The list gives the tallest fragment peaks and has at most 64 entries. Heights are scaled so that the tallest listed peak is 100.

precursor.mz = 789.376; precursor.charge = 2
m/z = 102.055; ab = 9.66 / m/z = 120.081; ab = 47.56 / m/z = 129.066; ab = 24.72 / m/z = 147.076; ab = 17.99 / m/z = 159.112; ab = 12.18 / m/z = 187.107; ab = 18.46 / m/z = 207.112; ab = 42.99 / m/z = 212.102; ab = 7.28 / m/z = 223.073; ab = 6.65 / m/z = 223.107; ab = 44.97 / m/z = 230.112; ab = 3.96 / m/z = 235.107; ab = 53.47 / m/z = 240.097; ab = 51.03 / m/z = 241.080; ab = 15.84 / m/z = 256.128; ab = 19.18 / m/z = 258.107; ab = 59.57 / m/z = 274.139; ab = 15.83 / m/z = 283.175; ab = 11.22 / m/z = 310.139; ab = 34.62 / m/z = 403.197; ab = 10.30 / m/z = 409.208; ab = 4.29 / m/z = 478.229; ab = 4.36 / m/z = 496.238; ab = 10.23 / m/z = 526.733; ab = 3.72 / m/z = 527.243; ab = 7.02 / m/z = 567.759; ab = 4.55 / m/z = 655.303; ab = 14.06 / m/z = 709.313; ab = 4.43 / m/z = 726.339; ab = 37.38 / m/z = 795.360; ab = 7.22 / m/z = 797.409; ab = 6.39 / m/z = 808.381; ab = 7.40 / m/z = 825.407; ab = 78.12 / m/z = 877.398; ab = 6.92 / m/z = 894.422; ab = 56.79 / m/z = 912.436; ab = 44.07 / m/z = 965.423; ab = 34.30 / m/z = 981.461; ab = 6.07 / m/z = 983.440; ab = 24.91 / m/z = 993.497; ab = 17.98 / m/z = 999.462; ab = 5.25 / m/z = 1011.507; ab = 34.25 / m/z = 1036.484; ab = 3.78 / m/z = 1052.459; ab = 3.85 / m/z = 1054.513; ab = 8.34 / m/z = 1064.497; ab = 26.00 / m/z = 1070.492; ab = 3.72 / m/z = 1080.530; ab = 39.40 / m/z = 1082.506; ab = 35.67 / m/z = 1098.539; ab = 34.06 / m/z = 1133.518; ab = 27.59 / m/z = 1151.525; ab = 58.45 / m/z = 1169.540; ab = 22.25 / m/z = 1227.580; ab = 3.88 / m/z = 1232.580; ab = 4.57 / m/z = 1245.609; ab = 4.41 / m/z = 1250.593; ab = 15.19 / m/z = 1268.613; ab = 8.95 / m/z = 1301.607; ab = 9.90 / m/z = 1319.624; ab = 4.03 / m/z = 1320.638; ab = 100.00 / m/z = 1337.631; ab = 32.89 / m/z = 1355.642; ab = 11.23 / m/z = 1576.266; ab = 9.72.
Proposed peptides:
- EQPGKEDQAVSVSFG: good
Elemental formula: C67H104N18O26 | Intensity explained: 62% | Backbone bonds with an ion: 6 of 14 | Neutral mass: 1576.737 Da | Order not shown by the fragments: E1-Q2, P3-A9, F14-G15
Fragment assignments: y13 at 1320.638; b2 at 258.107; b11-H2O at 1151.525; internal SF at 235.107; b2-H2O at 240.097; F immonium at 120.081; y2 at 223.107; internal SF-CO at 207.112; b10 at 1082.506; y3 at 310.139; b9-H2O at 965.423; b13-H2O at 1337.631; b10-H2O at 1064.497; b9 at 983.440; b11 at 1169.540; internal SVS-H2O at 256.128; internal VS at 187.107; b2-NH3 at 241.080; internal SVS at 274.139; b12-H2O at 1250.593; internal PGKEDQ at 655.303; internal VS-CO at 159.112; b13 at 1355.642; internal PGK at 283.175; y5 at 496.238; a1 at 102.055; b12 at 1268.613; a10 at 1054.513; internal PGKED at 527.243; y5-H2O at 478.229; y4 at 409.208; a2 at 230.112

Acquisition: The biological source of the sample is Mus musculus. These peptides were analyzed without prior protease digestion. The spectra were recorded on Q Exactive.